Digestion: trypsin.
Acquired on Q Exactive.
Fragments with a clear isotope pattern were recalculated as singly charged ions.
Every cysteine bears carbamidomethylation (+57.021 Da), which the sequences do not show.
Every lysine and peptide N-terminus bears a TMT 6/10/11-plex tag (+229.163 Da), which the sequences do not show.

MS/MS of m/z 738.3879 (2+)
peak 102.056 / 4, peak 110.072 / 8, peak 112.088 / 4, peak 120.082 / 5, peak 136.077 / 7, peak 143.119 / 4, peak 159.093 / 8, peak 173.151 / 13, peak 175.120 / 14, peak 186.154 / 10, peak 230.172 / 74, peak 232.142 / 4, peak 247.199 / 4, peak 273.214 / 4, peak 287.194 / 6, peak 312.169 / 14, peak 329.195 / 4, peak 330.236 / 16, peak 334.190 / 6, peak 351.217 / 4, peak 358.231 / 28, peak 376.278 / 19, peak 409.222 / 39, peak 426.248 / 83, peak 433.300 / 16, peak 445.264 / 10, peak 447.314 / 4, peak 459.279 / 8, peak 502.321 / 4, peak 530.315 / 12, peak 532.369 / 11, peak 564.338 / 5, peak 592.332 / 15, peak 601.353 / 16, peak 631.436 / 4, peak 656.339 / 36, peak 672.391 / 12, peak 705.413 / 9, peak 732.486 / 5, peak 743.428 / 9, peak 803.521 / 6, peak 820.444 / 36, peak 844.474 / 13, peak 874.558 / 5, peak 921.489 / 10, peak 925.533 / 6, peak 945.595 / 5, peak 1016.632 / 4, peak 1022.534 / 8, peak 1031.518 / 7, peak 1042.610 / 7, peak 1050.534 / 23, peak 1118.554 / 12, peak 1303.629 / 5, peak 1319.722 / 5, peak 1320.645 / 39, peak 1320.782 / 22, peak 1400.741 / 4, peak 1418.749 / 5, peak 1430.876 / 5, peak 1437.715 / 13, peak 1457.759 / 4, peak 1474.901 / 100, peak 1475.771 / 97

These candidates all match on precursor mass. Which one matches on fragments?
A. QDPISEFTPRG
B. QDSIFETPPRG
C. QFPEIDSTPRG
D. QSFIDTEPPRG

Option: D; peptide: QSFIDTEPPRG.

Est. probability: 99%
Assigned peaks:
y2 232.142
y3 329.195
y4 426.248
y6 656.339
y9 1031.518
y10 1118.554
b1 358.231
b2 445.264
b3 592.332
b4 705.413
b5 820.444
b6 921.489
b7 1050.534
b10 1400.741
y3-NH3 312.169
y4-NH3 409.222
a1 330.236
a3 564.338
a7 1022.534
prec 1475.771
int PPR 351.217
immonium E 102.056
immonium R-NH3 112.088
immonium F 120.082
whole tag 230.172